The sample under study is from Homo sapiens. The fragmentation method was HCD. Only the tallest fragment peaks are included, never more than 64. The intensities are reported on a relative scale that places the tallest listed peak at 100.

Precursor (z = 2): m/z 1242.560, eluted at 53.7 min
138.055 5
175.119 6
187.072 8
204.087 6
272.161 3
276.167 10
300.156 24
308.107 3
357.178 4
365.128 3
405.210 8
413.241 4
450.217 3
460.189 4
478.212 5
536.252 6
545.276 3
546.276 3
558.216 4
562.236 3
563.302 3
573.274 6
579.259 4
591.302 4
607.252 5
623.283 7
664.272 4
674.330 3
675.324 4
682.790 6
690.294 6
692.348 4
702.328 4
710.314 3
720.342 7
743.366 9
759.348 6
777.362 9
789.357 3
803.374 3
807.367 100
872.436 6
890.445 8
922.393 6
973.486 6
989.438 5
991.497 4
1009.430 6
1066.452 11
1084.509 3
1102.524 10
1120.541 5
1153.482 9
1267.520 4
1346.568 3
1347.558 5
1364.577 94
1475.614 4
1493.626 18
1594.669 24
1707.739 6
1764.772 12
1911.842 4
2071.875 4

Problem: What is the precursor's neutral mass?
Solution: The m/z less the proton mass (1.00728), all multiplied by 2, is 2483.105 Da.

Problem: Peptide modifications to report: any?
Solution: Yes, this peptide carries carbamidomethylation on C5.

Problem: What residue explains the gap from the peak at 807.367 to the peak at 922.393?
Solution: Observed 115.026, residue mass 115.027, matched to aspartate (D).

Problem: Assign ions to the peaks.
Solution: y_1 at 175.119 | y_2 at 276.167 | y_3 at 405.210 | y_4 at 536.252 | y_5 at 623.283 | y_6 at 710.314 | y_7 at 807.367 | y_8 at 922.393 | y_9 at 1009.430 | y_10 at 1066.452 | y_11 at 1153.482 | y_12 at 1267.520 | y_13 at 1364.577 | y_13 2+ at 682.790 | y_14 at 1493.626 | y_15 at 1594.669 | y_16 at 1707.739 | y_17 at 1764.772 | y_18 at 1911.842 | y_19 at 2071.875 | b_4 at 413.241 | b_5 at 573.274 | b_6 at 720.342 | b_7 at 777.362 | b_8 at 890.445 | b_9 at 991.497 | b_10 at 1120.541 | y_7-H2O at 789.357 | y_13-H2O at 1346.568 | y_13-NH3 at 1347.558 | y_14-H2O at 1475.614 | b_6-H2O at 702.328 | b_7-H2O at 759.348 | b_8-H2O at 872.436 | b_9-H2O at 973.486 | b_10-H2O at 1102.524 | a_5 at 545.276 | a_6 at 692.348 | int GLT at 272.161 | int C(cam)F at 308.107 | int GC(cam)F at 365.128 | int LGC(cam)F at 478.212 | int PNSGSD at 558.216

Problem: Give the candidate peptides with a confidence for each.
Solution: ELLGC(cam)FGLTEPNSGSDPSSMETR
Conf.: confident, 98%
Also possible: none

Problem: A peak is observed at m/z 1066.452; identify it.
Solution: m/z 1066.452 = y_10; the last 10 residues (GSDPSSMETR), charge 1+.

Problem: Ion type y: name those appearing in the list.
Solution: y1, y2, y3, y4, y5, y6, y7, y8, y9, y10, y11, y12, y13, y14, y15, y16, y17, y18 and y19.